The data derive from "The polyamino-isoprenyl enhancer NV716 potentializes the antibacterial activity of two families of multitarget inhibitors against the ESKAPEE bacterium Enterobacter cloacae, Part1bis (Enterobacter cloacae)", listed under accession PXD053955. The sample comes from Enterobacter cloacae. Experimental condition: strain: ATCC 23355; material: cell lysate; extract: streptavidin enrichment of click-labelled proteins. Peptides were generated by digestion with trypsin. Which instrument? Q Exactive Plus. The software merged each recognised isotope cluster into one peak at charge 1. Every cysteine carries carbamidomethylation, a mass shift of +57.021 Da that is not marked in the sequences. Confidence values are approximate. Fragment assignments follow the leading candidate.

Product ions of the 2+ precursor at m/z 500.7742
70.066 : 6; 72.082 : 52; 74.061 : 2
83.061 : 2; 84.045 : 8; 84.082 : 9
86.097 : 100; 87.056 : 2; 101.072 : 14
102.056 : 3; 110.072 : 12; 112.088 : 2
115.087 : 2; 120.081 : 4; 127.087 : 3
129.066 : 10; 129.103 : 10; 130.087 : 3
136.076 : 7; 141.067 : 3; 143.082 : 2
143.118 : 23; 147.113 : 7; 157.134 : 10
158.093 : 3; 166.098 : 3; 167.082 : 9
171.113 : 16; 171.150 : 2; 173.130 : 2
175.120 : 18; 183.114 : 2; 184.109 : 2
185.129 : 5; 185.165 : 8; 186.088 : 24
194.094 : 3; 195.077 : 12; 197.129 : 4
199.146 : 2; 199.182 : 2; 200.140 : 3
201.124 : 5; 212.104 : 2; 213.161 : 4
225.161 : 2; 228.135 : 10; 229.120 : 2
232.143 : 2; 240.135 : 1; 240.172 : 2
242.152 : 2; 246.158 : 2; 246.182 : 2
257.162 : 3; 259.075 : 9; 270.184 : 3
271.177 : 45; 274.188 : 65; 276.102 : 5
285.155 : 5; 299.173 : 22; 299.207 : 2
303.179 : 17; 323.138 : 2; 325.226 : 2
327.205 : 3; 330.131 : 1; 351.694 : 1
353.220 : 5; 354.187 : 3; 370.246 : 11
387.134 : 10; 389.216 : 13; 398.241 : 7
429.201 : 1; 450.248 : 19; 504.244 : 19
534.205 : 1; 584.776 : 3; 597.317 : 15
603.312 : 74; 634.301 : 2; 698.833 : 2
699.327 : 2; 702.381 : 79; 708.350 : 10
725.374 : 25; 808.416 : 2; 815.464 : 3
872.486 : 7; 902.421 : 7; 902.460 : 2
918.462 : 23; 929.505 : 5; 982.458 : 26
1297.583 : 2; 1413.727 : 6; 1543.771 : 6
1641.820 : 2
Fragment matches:
175.12	y1
274.19	y2
389.22	y3
504.24	y4
603.31	y5
702.38	y6
351.69	y6^2
815.46	y7
872.49	y8
929.51	y9
129.07	b2
186.09	b3
299.17	b4
398.24	b5
257.16	y2-NH3
808.42	b9-H2O
101.07	a2
158.09	a3
271.18	a4
370.25	a5
143.12	int. GL-CO
171.11	int. GL
171.15	int. VV-CO
185.17	int. LV-CO
199.15	int. VV
213.16	int. LV
228.14	int. GGL
270.18	int. GLV
327.21	int. GGLV
330.13	int. VDD
429.20	int. VVDD
72.08	V immonium
86.10	L/I immonium
112.09	R-NH3 immonium
Best hit: AGGLVVDDVR
Confidence in the match: confident
PTMs: none; Calculated monoisotopic mass: 999.5349 Da; Error: -1.1 ppm; Bond coverage: 9 of 9; Protein match: Dipeptidyl carboxypeptidase (dcp, A0A7H8UHB5); Residues: 180-189; Neutral mass: 999.534 Da; Stretches of unproven order: none